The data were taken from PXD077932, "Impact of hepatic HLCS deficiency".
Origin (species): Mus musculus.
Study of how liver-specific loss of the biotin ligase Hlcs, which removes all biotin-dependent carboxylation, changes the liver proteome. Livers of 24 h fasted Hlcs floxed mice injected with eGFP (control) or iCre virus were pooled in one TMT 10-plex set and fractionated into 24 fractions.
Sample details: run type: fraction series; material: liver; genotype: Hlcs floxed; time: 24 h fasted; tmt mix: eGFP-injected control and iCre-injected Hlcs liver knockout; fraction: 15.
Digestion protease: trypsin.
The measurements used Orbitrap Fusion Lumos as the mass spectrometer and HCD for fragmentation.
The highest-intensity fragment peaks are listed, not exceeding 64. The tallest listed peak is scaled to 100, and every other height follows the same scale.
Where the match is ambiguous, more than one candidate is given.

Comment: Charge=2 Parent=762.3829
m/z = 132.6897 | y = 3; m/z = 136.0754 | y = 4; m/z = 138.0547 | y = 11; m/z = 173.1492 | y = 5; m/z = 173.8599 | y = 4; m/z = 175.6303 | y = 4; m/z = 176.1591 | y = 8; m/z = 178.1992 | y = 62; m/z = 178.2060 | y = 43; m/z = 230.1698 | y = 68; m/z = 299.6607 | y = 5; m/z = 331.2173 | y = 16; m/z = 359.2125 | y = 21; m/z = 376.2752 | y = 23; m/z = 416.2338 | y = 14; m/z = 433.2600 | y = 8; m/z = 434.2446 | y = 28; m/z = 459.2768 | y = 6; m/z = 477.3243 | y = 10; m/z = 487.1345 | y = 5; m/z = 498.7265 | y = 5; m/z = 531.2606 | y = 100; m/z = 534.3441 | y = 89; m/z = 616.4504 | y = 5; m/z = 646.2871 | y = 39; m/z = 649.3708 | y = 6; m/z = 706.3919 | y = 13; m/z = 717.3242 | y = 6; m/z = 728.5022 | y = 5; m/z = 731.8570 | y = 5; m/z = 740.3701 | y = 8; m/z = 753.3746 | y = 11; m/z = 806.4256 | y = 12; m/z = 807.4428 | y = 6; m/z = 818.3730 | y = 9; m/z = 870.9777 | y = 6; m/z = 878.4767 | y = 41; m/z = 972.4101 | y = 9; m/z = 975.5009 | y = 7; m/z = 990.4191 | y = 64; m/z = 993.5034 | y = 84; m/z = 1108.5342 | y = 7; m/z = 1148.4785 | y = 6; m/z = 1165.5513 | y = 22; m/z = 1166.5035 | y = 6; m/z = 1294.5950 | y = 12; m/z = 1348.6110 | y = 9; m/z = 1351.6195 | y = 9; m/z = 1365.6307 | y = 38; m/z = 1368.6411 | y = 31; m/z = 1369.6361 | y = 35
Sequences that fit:
1) [TMT6plex]-EGN[Deamidated]DATGDGTK[TMT6plex] (confidence 0.99)
Modified residues: a TMT 6/10/11-plex tag on the N-terminus, deamidation on N3 and a TMT 6/10/11-plex tag on K11 | Calculated monoisotopic mass: 1522.7517 Da | Mass error: -0.3 ppm | Share of listed intensity explained: 64% | Bonds covered: 10 of 10 | From protein: Asparagine--tRNA ligase, cytoplasmic (Nars1, Q8BP47) | Species: Mus musculus | Observed mass: 1522.751 Da | Order not fixed by the main ion series: none
Fragment annotation: 531.2606 (b3), 534.3441 (y3), 993.5034 (y8), 230.1698 (cleaved tag), 990.4191 (b8), 878.4767 (y7), 646.2871 (b4), 376.2752 (y1), 1165.5513 (y10), 359.2125 (b1), 331.2173 (a1), 416.2338 (b2), 706.3919 (y5), 753.3746 (precursor-H2O^2), 477.3243 (y2), 818.3730 (b6), 972.4101 (b8-H2O), 1108.5342 (y9), 975.5009 (y8-H2O), 1148.4785 (b10), 807.4428 (y6), 649.3708 (y4), 717.3242 (b5)